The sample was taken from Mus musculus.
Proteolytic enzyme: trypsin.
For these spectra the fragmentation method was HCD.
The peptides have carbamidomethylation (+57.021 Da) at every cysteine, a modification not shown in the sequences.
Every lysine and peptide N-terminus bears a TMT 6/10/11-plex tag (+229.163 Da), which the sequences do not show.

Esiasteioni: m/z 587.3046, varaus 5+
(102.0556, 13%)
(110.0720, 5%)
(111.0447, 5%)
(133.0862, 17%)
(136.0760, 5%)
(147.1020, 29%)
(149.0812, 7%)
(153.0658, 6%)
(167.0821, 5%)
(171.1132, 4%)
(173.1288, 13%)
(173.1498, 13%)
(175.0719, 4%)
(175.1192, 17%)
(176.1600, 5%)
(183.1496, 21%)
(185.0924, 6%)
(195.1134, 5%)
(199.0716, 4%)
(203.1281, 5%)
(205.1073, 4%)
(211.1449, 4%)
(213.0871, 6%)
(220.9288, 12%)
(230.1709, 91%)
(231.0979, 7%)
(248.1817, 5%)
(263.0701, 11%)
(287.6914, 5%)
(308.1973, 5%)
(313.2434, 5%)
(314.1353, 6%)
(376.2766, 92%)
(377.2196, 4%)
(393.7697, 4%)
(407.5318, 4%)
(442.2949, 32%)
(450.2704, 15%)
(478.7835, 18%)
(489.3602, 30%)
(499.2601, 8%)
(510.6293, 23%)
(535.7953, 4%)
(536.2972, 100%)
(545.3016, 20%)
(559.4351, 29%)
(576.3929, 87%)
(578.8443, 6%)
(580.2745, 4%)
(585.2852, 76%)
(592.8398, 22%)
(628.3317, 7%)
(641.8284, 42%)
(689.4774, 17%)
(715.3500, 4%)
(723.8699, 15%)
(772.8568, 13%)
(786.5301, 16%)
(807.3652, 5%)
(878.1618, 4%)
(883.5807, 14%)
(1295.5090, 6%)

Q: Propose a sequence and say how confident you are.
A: KAGS[Phospho]DGDIM[Oxidation]DSSTETPPISIK
Probability correct: 99%

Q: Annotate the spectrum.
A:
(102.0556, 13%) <immonium E>
(110.0720, 5%) <?>
(111.0447, 5%) <?>
(133.0862, 17%) <?>
(136.0760, 5%) <?>
(147.1020, 29%) <?>
(149.0812, 7%) <?>
(153.0658, 6%) <?>
(167.0821, 5%) <?>
(171.1132, 4%) <?>
(173.1288, 13%) <?>
(173.1498, 13%) <?>
(175.0719, 4%) <internal SS>
(175.1192, 17%) <?>
(176.1600, 5%) <?>
(183.1496, 21%) <internal PI-CO>
(185.0924, 6%) <?>
(195.1134, 5%) <internal PP>
(199.0716, 4%) <?>
(203.1281, 5%) <?>
(205.1073, 4%) <?>
(211.1449, 4%) <internal PI>
(213.0871, 6%) <internal TE-H2O>
(220.9288, 12%) <?>
(230.1709, 91%) <tag ion>
(231.0979, 7%) <internal TE>
(248.1817, 5%) <?>
(263.0701, 11%) <internal M[Oxidation]D>
(287.6914, 5%) <?>
(308.1973, 5%) <internal PPI>
(313.2434, 5%) <?>
(314.1353, 6%) <?>
(376.2766, 92%) <y1>
(377.2196, 4%) <?>
(393.7697, 4%) <y5^2>
(407.5318, 4%) <?>
(442.2949, 32%) <y6^2>
(450.2704, 15%) <b5-H3PO4^2>
(478.7835, 18%) <b6-H3PO4^2>
(489.3602, 30%) <y2>
(499.2601, 8%) <b5^2>
(510.6293, 23%) <?>
(535.7953, 4%) <?>
(536.2972, 100%) <b7-H3PO4^2>
(545.3016, 20%) <?>
(559.4351, 29%) <a1>
(576.3929, 87%) <y3>
(578.8443, 6%) <?>
(580.2745, 4%) <?>
(585.2852, 76%) <b7^2>
(592.8398, 22%) <b8-H3PO4^2>
(628.3317, 7%) <?>
(641.8284, 42%) <b8^2>
(689.4774, 17%) <y4>
(715.3500, 4%) <b9^2>
(723.8699, 15%) <b10-H3PO4^2>
(772.8568, 13%) <b10^2>
(786.5301, 16%) <y5>
(807.3652, 5%) <b11-H2O^2>
(878.1618, 4%) <?>
(883.5807, 14%) <y6>
(1295.5090, 6%) <?>

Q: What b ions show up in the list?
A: b5, b7, b8, b9 and b10.

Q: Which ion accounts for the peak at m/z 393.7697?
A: m/z 393.7697 is identified as y5^2, representing the last 5 residues (PISIK), charge 2+.